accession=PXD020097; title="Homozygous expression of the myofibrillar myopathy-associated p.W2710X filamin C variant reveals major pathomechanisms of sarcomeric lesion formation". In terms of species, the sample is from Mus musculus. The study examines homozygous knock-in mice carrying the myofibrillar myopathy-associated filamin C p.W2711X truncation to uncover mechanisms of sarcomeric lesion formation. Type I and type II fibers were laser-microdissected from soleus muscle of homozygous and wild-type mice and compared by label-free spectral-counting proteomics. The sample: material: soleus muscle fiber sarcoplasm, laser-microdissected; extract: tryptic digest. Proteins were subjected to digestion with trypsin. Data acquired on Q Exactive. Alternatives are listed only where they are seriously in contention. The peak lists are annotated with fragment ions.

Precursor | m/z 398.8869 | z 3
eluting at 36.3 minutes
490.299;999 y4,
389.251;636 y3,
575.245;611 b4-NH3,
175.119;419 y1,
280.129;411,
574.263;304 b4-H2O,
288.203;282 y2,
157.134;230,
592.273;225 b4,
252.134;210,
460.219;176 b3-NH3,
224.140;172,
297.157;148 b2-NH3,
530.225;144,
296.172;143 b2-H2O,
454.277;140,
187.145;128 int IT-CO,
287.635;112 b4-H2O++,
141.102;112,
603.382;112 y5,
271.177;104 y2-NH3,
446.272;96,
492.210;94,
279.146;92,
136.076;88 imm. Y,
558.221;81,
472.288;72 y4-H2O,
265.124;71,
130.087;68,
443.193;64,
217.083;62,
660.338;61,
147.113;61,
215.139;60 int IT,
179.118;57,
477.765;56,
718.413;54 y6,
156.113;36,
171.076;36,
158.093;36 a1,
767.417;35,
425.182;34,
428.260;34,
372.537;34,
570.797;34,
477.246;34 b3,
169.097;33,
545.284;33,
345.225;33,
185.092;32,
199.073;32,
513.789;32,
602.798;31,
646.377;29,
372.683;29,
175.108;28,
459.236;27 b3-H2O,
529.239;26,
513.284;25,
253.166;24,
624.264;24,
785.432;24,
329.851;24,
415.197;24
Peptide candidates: {"[+57.0215]-QKYDITTLR": "60%", "QK[+57.0215]YDITTLR": "15%", "none of these": "25%"}
The fragments leave the site open.
Observed mass: 1193.639 Da